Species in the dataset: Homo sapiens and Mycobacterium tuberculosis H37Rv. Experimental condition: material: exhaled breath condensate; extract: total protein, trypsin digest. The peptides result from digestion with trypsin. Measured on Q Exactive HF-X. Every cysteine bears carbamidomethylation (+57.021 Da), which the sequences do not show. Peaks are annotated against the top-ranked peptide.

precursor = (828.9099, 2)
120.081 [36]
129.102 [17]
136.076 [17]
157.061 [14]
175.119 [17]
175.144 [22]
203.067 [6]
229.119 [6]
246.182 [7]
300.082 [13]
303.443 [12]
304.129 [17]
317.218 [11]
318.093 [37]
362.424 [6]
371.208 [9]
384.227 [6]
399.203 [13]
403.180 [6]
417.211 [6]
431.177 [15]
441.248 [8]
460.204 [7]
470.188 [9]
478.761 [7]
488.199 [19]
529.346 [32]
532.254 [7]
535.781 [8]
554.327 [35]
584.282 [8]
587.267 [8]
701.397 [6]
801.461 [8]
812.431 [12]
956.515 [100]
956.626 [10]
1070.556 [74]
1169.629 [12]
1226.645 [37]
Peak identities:
175.119 → y1
529.346 → y5
956.515 → y9
478.761 → y9 2+
1070.556 → y10
535.781 → y10 2+
1169.629 → y11
1226.645 → y12
203.067 → b2
318.093 → b3
431.177 → b4
488.199 → b5
587.267 → b6
300.082 → b3-H2O
470.188 → b5-H2O
403.180 → a4
460.204 → a5
229.119 → internal DL
384.227 → internal LGVN
Sequence: N[Deamidated]SDLGVNPTNDGALIR
Confidence in the match: 0.98
Precursor error: -3.8 ppm; Share of listed intensity explained: 60%; Backbone bonds with an ion: 8 of 15; From protein: Ribosome-recycling factor (frr, P9WGY1); Organism: Mycobacterium tuberculosis; Measured neutral mass: 1655.805 Da